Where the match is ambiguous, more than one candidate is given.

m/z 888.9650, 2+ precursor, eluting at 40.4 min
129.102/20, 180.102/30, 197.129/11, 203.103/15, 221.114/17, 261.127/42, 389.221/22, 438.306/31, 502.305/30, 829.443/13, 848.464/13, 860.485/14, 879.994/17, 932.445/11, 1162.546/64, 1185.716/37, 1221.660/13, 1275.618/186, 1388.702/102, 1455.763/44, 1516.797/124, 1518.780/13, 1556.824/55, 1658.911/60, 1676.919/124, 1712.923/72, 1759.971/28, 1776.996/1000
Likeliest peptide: LM[Oxidation]KILTERGYSFTTT
Confidence: 99%
Explained intensity: 32%; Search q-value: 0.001; Precursor neutral mass: 1775.915 Da
Annotated peaks: y11 at 1275.62; y13 at 1516.80; y12 at 1388.70; b13 at 1556.82; b12 at 1455.76; b2 at 261.13; b4-CH4SO at 438.31; b4 at 502.31; b3 at 389.22; y2 at 221.11; y2-H2O at 203.10; b10 at 1221.66; y8 at 932.45; b2-CH4SO at 197.13

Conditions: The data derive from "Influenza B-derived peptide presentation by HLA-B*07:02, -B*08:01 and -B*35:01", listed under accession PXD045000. The sample originates from Homo sapiens. Sample details: strain: C1R.B*07:02; material: B-lymphoblastoid cells; genotype: transfected with HLA-B*07:02; treatment: uninfected; extract: HLA class I peptides immunopurified with W6/32 antibody; fraction: pool 3. The peptides were measured without protease digestion. Acquisition was done on Q Exactive.